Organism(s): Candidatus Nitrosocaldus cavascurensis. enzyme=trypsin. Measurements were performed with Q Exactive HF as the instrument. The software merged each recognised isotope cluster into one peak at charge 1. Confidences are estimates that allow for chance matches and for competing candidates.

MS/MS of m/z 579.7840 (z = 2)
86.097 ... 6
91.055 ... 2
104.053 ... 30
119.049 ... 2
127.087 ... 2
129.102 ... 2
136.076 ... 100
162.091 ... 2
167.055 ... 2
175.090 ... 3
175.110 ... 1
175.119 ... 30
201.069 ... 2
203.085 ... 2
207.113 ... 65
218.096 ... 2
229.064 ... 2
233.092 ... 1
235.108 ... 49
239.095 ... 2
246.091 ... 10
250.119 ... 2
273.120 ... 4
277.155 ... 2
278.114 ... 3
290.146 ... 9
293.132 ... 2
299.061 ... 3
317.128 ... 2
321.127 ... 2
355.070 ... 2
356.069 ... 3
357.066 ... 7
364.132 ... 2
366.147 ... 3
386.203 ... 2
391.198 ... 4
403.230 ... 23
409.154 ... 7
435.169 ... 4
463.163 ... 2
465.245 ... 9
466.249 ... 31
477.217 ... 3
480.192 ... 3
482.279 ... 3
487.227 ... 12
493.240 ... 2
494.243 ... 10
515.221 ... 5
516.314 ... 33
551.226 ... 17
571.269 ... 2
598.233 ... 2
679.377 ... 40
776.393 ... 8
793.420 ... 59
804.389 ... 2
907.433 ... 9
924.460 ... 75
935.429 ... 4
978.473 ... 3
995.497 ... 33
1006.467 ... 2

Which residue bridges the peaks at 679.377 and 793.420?
It works out to 114.043, which fits asparagine (N) (residue mass 114.043).

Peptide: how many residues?
Number of residues: 9.

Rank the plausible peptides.
1. YAMNYLIDR	99%

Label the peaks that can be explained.
175.119 [y1], 290.146 [y2], 403.230 [y3], 516.314 [y4], 679.377 [y5], 793.420 [y6], 924.460 [y7], 995.497 [y8], 235.108 [b2], 366.147 [b3], 480.192 [b4], 273.120 [y2-NH3], 386.203 [y3-NH3], 776.393 [y6-NH3], 907.433 [y7-NH3], 978.473 [y8-NH3], 463.163 [b4-NH3], 207.113 [a2], 571.269 [parent-NH3^2], 175.090 [int. AM-CO], 203.085 [int. AM], 218.096 [int. MN-CO], 246.091 [int. MN], 250.119 [int. NY-CO], 277.155 [int. YL], 278.114 [int. NY], 317.128 [int. AMN], 391.198 [int. NYL], 409.154 [int. MNY], 86.097 [L/I immonium], 104.053 [M immonium], 136.076 [Y immonium]

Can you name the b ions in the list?
b2, b3 and b4.

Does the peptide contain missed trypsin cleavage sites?
Zero missed sites.

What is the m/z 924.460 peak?
m/z 924.460 represents y7, namely the last 7 residues (MNYLIDR), charge 1+.

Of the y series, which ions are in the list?
y1, y2, y3, y4, y5, y6, y7 and y8.